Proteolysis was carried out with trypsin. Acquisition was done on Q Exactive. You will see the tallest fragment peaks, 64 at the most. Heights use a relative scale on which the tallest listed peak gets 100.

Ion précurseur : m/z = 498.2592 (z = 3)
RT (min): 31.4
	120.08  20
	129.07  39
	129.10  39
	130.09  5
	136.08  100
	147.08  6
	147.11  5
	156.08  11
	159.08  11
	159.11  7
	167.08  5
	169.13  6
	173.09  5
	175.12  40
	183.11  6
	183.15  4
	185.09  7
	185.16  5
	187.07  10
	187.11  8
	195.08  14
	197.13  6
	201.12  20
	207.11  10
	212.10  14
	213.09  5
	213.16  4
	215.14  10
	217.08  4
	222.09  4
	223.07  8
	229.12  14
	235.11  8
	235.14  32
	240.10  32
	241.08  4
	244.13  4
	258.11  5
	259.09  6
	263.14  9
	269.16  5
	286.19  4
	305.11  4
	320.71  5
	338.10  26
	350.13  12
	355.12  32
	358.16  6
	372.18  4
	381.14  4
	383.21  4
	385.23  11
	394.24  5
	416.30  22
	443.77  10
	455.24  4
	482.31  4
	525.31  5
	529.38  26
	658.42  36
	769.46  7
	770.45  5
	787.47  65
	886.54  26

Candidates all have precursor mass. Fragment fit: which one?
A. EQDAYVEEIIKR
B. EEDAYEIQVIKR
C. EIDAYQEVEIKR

(A)
The b and y ions that match come to 10 for A, 3 for B and 3 for C.

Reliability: 99%
What each peak is:
  175.12 y_1
  416.30 y_3
  529.38 y_4
  658.42 y_5
  787.47 y_6
  394.24 y_6(2+)
  886.54 y_7
  443.77 y_7(2+)
  525.31 y_8(2+)
  258.11 b_2
  286.19 y_2-17
  320.71 y_5-18(2+)
  769.46 y_6-18
  385.23 y_6-18(2+)
  240.10 b_2-18
  355.12 b_3-18
  159.08 internal-DA-28
  187.07 internal-DA
  201.12 internal-VE-28
  207.11 internal-AY-28
  229.12 internal-VE
  235.11 internal-AY
  235.14 internal-YV-28
  259.09 internal-EE
  263.14 internal-YV
  350.13 internal-DAY
  358.16 internal-VEE
  372.18 internal-EEI
  136.08 Imm-Y